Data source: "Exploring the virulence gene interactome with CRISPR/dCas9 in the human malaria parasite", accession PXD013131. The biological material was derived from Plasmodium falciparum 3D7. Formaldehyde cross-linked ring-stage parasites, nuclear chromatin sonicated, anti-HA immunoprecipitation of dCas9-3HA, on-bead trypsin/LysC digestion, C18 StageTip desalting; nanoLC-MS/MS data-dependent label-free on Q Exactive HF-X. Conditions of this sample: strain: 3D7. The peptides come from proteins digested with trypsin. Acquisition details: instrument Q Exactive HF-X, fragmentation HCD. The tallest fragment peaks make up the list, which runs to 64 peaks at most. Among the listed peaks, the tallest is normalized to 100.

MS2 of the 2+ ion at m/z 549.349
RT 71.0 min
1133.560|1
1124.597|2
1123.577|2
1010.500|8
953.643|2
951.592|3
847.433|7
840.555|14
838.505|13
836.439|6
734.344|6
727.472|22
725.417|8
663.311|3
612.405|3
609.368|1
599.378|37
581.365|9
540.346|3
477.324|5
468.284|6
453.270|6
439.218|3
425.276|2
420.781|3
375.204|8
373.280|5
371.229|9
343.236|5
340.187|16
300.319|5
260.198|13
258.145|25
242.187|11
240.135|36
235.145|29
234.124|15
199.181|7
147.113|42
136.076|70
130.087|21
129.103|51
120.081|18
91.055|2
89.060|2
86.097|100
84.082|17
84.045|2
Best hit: GSLLKPEILK (99%)
PTMs: none; Theoretical neutral mass: 1096.6856 Da; Intensity explained: 71%; Bonds covered: 7 of 9; Protein's organism: Plasmodium falciparum; Observed mass: 1096.683 Da; Specificity: one end was not made by the enzyme
Explained peaks: 147.113: y1 +K | 260.198: y2 +L | 373.280: y3 +I | 599.378: y5 +PE | 727.472: y6 +K | 840.555: y7 +L | 420.781: y7²⁺ | 953.643: y8 +L | 477.324: y8²⁺ | 258.145: b3 +GSL | 371.229: b4 +L | 725.417: b7 +KPE | 838.505: b8 +I | 951.592: b9 +L | 129.103: y1-H2O | 130.087: y1-NH3 | 242.187: y2-H2O | 581.365: y5-H2O | 240.135: b3-H2O | 343.236: a4 | 540.346: parent-H2O²⁺ | 340.187: int(PEI) | 453.270: int(PEIL) | 468.284: int(LKPE) | 84.045: immonium E-H2O | 84.082: immonium K-NH3 | 86.097: immonium L/I